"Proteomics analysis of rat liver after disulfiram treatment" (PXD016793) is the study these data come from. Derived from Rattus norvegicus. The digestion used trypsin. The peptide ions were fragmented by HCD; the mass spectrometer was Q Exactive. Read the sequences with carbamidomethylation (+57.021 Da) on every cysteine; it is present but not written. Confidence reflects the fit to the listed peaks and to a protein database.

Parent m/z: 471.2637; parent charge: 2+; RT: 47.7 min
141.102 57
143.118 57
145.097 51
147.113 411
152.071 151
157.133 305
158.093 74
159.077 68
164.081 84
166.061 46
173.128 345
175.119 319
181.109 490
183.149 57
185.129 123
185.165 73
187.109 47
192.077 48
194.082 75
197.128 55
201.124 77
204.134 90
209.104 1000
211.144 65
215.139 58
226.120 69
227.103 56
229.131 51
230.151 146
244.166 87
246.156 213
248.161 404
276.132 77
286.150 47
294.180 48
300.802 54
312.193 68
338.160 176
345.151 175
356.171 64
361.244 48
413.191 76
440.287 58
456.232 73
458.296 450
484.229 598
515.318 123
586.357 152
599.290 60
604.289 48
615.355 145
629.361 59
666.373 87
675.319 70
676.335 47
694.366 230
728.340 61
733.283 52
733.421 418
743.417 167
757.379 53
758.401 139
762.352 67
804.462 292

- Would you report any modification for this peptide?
  No, there is none to report.

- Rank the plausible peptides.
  {"HAFGAPLTK": 0.99}

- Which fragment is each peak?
  209.104 = b2 | 484.229 = b5 | 181.109 = a2 | 458.296 = y4 | 733.421 = y7 | 147.113 = y1 | 248.161 = y2 | 804.462 = y8 | 694.366 = b7 | 338.160 = b3-H2O | 586.357 = y6 | 230.151 = y2-H2O | 666.373 = a7 | 276.132 = internal-AFG | 413.191 = b4 | 456.232 = a5 | 226.120 = internal-GAP | 312.193 = internal-PLT | 211.144 = internal-PL | 356.171 = b3 | 215.139 = internal-LT | 440.287 = y4-H2O | 183.149 = internal-PL-CO | 197.128 = internal-LT-H2O | 361.244 = y3 | 294.180 = internal-PLT-H2O

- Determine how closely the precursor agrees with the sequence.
  The error is -0.2 ppm relative to the theoretical m/z of 471.2638.